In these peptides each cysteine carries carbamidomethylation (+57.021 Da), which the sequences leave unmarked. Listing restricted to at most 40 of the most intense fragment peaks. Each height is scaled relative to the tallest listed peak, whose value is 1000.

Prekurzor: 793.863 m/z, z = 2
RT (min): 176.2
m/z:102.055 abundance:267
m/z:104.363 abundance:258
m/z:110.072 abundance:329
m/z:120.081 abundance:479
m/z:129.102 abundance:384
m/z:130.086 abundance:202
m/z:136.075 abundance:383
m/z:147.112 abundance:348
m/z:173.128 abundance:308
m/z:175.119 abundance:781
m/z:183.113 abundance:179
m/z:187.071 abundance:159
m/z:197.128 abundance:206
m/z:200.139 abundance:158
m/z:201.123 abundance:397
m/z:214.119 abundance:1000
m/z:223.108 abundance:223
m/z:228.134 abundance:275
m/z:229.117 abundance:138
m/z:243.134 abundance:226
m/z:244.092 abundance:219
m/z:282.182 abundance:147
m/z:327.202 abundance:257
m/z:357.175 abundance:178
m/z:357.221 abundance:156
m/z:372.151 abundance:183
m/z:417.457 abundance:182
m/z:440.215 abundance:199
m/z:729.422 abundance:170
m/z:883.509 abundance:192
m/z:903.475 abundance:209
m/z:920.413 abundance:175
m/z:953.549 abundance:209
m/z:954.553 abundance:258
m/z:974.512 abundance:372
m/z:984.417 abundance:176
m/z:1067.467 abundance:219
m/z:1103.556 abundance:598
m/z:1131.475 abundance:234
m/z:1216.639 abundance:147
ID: VNLEFTDM(+15.99)TDVMR (75%) / VNLEFTDMTDVM(+15.99)R (25%)
Too few site-determining ions to place the modification firmly.
Neutral mass: 1585.711 Da
Matched peaks for the first candidate: y(1) at 175.119, y(8) at 984.417, y(9) at 1131.475, b(2) at 214.119, b(3) at 327.202, b(9) at 1067.467, y(8)-CH4SO at 920.413, internal-NLE at 357.175, imm(E) at 102.055, imm(F) at 120.081

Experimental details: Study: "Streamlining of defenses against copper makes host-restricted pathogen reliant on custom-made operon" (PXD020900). Sample from Bordetella bronchiseptica. Conditions of this sample: material: cells; medium: Stainer-Scholte medium. The digestion used trypsin. Acquisition was done on Q Exactive.